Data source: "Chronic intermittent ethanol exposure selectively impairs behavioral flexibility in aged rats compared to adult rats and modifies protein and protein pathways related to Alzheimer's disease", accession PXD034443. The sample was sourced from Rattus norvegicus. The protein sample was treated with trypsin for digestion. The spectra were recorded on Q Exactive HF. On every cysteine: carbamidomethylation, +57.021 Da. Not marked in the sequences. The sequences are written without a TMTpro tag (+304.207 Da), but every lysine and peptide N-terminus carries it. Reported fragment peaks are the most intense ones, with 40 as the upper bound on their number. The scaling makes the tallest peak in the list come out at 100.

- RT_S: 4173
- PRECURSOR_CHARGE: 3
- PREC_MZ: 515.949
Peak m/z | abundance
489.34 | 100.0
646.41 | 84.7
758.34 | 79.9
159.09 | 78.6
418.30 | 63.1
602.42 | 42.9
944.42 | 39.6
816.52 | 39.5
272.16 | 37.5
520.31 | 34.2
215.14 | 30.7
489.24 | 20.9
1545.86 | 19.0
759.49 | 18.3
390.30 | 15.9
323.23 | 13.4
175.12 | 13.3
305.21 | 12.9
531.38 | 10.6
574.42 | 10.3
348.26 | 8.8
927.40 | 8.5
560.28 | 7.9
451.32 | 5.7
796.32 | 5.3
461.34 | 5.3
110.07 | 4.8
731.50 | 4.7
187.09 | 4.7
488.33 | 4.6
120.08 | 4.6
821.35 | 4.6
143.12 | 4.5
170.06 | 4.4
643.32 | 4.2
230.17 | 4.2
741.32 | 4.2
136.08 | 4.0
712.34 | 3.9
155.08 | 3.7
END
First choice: LAIWDT(-18.01)AGQER
Est. probability: 0.75
Runners-up: LAIWD(-18.01)TAGQER, probability 0.10
Same sequence; the site is what is uncertain.
Fragment matches for the leading candidate: 155.08 (internal-T(-18.01)A) | 159.09 (imm(W)) | 175.12 (y1) | 305.21 (intact tag) | 390.30 (a1) | 418.30 (b1) | 461.34 (a2) | 489.24 (y4) | 489.34 (b2) | 560.28 (y5) | 574.42 (a3) | 602.42 (b3) | 643.32 (y6) | 741.32 (y7-17) | 758.34 (y7) | 927.40 (y8-17) | 944.42 (y8)